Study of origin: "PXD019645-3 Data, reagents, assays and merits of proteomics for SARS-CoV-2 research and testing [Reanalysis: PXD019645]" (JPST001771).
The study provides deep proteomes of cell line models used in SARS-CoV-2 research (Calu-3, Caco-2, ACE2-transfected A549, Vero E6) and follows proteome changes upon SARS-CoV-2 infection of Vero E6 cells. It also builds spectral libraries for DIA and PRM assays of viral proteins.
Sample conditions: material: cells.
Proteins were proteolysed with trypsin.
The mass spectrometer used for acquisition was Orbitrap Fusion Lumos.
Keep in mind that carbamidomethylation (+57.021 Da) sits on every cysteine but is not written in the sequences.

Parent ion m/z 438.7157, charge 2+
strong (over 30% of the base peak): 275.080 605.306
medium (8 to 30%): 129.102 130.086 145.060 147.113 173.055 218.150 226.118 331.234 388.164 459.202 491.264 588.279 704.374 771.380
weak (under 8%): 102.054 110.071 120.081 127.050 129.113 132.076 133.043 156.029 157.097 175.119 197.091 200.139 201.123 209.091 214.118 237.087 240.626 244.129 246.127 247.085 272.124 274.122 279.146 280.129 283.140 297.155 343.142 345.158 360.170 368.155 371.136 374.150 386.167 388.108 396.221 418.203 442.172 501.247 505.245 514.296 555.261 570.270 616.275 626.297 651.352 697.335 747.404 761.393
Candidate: DGVNCLAK, 99%
Molecular formula: C35H61N11O13S
Calculated mass: 875.4171 Da
Mass error: -0.3 ppm
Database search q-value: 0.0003
Residues whose order the peaks leave open: none
Ions assigned: y5+ at 605.306 | internal NC at 275.080 | y1-H2O+ at 129.102 | internal NCL at 388.164 | y2+ at 218.150 | y4+ at 491.264 | y5-NH3+ at 588.279 | y1+ at 147.113 | y6+ at 704.374 | y3+ at 331.234 | b2+ at 173.055 | a2+ at 145.060 | internal NCLA at 459.202 | y1-NH3+ at 130.086 | y7+ at 761.393 | internal CLA at 345.158 | a3+ at 244.129 | internal VNC at 374.150 | internal CL-CO at 246.127 | b3+ at 272.124 | internal CL at 274.122 | y2-H2O+ at 200.139 | internal VN at 214.118 | internal GV at 157.097 | internal NC-CO at 247.085 | Imm-C(cam) at 133.043 | b4-H2O+ at 368.155 | y2-NH3+ at 201.123 | b4+ at 386.167